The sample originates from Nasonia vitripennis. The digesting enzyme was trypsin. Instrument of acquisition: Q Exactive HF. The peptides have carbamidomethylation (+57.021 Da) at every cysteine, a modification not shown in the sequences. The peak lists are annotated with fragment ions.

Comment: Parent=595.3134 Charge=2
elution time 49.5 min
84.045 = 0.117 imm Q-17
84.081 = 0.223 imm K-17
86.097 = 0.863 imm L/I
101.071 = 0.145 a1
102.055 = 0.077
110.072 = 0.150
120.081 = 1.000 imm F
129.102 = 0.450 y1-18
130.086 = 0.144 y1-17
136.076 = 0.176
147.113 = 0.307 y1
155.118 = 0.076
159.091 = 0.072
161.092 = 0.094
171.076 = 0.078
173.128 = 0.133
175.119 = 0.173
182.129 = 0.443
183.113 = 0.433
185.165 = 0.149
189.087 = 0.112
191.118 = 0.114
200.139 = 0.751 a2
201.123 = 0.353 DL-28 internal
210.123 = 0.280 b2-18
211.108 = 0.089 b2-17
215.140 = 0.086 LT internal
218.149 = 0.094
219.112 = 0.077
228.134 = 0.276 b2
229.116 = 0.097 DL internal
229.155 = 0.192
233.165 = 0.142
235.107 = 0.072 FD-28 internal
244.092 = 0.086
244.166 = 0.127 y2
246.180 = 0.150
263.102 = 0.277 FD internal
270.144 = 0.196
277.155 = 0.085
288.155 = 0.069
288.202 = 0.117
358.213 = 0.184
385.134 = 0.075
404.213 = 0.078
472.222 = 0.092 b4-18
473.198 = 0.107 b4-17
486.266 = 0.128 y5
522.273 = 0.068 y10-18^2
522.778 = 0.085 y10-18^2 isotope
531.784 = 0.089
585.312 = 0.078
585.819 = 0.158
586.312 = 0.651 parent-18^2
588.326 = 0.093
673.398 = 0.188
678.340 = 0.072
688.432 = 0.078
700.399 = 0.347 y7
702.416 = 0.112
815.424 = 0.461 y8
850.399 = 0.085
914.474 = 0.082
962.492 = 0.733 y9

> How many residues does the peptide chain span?
11 amino acid residues.

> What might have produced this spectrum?
QVFDLTQGGPK (99%)

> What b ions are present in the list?
b2.

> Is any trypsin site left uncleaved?
No.